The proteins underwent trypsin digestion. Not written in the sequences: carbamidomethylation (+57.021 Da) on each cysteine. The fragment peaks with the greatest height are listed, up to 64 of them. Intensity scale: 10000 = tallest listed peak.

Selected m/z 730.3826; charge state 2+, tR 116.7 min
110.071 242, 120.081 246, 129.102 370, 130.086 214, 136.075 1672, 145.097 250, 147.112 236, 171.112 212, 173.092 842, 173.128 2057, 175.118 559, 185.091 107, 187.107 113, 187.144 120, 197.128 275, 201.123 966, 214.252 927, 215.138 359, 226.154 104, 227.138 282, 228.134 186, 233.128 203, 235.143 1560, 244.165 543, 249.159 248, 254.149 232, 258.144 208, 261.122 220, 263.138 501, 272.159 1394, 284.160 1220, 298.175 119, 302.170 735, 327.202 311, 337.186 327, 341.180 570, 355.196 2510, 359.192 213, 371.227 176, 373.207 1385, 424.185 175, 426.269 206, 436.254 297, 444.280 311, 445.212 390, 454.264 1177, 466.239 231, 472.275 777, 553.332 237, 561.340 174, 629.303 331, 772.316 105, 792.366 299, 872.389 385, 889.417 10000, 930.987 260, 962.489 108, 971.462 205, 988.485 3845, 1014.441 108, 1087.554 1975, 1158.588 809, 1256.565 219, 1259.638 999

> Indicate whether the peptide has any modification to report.
No modifications to list.

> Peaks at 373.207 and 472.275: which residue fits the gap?
Between the peaks lies a gap of 99.068, matching valine (V), for which the residue mass is 99.068.

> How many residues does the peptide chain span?
Residue count: 13.

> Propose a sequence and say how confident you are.
#1 SITAVVPYYGYAR: firm

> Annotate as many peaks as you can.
{"imm Y": 136.075, "int. TA-CO": 145.097, "int. AV": 171.112, "int. TA": 173.092, "a2": 173.128, "y1": 175.118, "int. IT-CO": 187.144, "int. VP": 197.128, "b2": 201.123, "int. IT": 215.138, "int. PY-CO": 233.128, "int. TAV-H2O": 254.149, "int. PY": 261.122, "int. TAV": 272.159, "b3-H2O": 284.160, "b3": 302.170, "b4-H2O": 355.196, "int. TAVV": 371.227, "b4": 373.207, "int. PYY": 424.185, "a5": 444.280, "y7 2+": 445.212, "b5-H2O": 454.264, "y4": 466.239, "b5": 472.275, "b6-H2O": 553.332, "y5": 629.303, "y6": 792.366, "y7-NH3": 872.389, "y7": 889.417, "y8-NH3": 971.462, "y8": 988.485, "y9": 1087.554, "y10": 1158.588, "y11": 1259.638}

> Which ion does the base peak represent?
m/z 889.417, ion y7, the last 7 residues (PYYGYAR), charge 1+.

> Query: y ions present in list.
y1, y4, y5, y6, y7, y8, y9, y10 and y11.